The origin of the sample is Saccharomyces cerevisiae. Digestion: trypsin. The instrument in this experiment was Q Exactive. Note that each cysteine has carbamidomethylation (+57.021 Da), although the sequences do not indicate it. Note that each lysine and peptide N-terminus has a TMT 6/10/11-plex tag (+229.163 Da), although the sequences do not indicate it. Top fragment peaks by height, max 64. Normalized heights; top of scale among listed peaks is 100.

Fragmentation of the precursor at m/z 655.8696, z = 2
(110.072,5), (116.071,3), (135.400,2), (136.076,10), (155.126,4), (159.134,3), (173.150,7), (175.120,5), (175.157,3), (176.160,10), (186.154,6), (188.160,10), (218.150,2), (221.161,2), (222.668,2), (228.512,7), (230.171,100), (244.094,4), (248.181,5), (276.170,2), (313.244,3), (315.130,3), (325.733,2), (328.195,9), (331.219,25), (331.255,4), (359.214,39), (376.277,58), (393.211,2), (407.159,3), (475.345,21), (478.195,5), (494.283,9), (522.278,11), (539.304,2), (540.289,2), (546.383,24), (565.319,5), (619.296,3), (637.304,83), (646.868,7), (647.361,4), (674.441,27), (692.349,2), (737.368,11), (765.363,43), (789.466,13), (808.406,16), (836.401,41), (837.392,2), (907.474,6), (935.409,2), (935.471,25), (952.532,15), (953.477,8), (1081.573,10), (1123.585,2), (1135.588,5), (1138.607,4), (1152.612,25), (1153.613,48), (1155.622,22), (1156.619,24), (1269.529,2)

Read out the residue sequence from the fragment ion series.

The precursor appears at m/z 655.8696 with charge 2+; its neutral mass is 1309.725 Da.

y series, read from the C-terminus, starting from water plus a proton (19.018):
y1 376.277: +357.259 = K(+229.16)
y2 475.345: +99.068 = V
y3 546.383: +71.038 = A
y4 674.441: +128.058 = Q
y5 789.466: +115.025 = D
y6 952.532: +163.066 = Y
MH+ exceeds the last y ion by 358.20, corresponding to E with the terminal +229.16

b series | from N-terminus | start H+ (1.007):
b1 359.214: +358.207 = E with the terminal +229.16
b2 522.278: +163.064 = Y
b3 637.304: +115.026 = D
b4 765.363: +128.059 = Q
b5 836.401: +71.038 = A
b6 935.471: +99.070 = V
From the last b ion up to MH+ less water: 357.25 = K(+229.16)

Matched to EYDQAVK, 1309.728 Da calc.

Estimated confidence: 0.99
Peaks accounted for: 230.171: cleaved tag | 637.304: b3 | 376.277: y1 | 765.363: b4 | 836.401: b5 | 359.214: b1 | 674.441: y4 | 331.219: a1 | 935.471: b6 | 546.383: y3 | 475.345: y2 | 808.406: a5 | 952.532: y6 | 789.466: y5 | 522.278: b2 | 737.368: a4 | 136.076: Y immonium | 494.283: a2 | 646.868: precursor-H2O^2 | 907.474: a6 | 478.195: YDQA internal | 647.361: precursor-NH3^2 | 244.094: DQ internal | 407.159: YDQ internal | 315.130: DQA internal | 619.296: b3-H2O